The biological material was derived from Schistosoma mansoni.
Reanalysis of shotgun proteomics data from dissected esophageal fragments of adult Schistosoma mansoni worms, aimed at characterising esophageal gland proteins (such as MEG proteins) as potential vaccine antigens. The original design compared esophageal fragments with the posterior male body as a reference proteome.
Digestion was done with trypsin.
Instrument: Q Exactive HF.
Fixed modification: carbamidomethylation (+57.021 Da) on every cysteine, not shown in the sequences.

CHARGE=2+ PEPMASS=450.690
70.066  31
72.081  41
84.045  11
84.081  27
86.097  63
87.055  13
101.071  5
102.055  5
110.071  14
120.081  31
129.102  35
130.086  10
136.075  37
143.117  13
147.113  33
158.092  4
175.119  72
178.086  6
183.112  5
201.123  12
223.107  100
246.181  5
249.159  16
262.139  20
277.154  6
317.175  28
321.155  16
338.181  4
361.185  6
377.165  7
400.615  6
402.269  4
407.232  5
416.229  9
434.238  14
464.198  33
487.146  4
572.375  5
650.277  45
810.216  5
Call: SYWSDDK (confidence 0.99)
PTMs: none
Monoisotopic mass: 899.3661 Da
Intensity explained: 43%
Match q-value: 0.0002
Neutral mass: 899.365 Da
Annotated peaks: 223.107 [a2], 650.277 [y5], 136.075 [imm. Y], 129.102 [y1-H2O], 464.198 [y4], 147.113 [y1], 84.081 [imm. K-NH3], 262.139 [y2], 130.086 [y1-NH3], 377.165 [y3]